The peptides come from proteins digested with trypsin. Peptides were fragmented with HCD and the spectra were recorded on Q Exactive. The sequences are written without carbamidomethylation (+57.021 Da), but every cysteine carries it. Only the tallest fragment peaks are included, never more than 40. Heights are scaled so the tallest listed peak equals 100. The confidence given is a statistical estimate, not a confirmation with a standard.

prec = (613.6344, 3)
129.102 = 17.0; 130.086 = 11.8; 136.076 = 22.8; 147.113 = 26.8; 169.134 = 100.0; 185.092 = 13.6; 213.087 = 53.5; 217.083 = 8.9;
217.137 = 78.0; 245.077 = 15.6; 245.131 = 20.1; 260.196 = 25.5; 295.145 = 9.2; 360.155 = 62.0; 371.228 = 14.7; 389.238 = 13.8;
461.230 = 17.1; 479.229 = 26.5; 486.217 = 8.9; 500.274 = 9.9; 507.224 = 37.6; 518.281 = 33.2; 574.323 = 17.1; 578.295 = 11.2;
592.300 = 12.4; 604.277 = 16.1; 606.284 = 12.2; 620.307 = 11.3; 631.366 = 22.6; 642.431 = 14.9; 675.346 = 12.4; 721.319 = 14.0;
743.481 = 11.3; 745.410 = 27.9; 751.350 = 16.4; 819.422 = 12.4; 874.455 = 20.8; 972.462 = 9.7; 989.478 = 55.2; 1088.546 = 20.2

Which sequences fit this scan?
LMPDFFVDENLEEIK (confidence 99%)

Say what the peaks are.
129.102 is y1-H2O, 130.086 is y1-NH3, 147.113 is y1, 185.092 is PD-CO internal, 213.087 is PD internal, 217.083 is DE-CO internal, 217.137 is a2, 245.077 is DE internal, 245.131 is b2, 260.196 is y2, 295.145 is FF internal, 360.155 is PDF internal, 371.228 is y3-H2O, 389.238 is y3, 486.217 is ENLE internal, 500.274 is y4-H2O, 507.224 is PDFF internal, 518.281 is y4, 604.277 is b5, 631.366 is y5, 721.319 is PDFFVD internal, 745.410 is y6, 751.350 is b6, 874.455 is y7, 989.478 is y8, 1088.546 is y9

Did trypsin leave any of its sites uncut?
No site was missed.